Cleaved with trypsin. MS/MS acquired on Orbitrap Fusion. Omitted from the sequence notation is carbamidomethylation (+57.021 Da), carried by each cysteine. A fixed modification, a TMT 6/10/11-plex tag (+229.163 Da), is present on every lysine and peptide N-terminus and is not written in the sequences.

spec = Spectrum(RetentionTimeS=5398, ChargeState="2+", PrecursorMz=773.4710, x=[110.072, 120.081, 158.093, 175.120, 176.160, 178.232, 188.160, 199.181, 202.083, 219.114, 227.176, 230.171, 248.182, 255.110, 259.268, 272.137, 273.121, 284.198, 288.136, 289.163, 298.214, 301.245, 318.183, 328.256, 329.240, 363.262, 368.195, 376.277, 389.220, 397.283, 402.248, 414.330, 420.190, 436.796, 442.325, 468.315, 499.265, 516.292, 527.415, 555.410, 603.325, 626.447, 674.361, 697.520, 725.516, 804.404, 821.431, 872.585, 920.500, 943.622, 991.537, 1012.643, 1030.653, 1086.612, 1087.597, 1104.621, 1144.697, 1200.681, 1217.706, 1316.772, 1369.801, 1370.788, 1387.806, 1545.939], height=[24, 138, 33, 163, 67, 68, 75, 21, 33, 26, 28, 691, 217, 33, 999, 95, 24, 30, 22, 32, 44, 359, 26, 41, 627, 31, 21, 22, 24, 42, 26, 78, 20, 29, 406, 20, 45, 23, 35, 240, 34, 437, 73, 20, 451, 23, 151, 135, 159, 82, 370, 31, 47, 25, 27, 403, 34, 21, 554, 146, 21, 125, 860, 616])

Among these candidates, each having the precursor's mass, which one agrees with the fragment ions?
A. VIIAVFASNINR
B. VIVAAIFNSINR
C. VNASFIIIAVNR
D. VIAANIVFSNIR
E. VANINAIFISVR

Answer: A, VIIAVFASNINR.

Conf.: 0.99
Assigned peaks: 120.081 Imm-F, 158.093 y1-17, 175.120 y1, 199.181 int II-28, 202.083 int SN, 219.114 int FA, 227.176 int II, 230.171 whole tag, 255.110 int ASN-18, 272.137 y2-17, 273.121 int ASN, 284.198 int IAV, 289.163 y2, 298.214 int IIA, 301.245 a1, 318.183 int AVF, 329.240 b1, 389.220 int AVFA, 397.283 int IIAV, 402.248 y3, 414.330 a2, 420.190 int FASN, 442.325 b2, 499.265 y4-17, 516.292 y4, 527.415 a3, 555.410 b3, 603.325 y5, 626.447 b4, 674.361 y6, 697.520 a5, 725.516 b5, 804.404 y7-17, 821.431 y7, 872.585 b6, 920.500 y8, 943.622 b7, 991.537 y9, 1012.643 b8-18, 1030.653 b8, 1086.612 y10-18, 1087.597 y10-17, 1104.621 y10, 1144.697 b9, 1200.681 y11-17, 1217.706 y11, 1545.939 p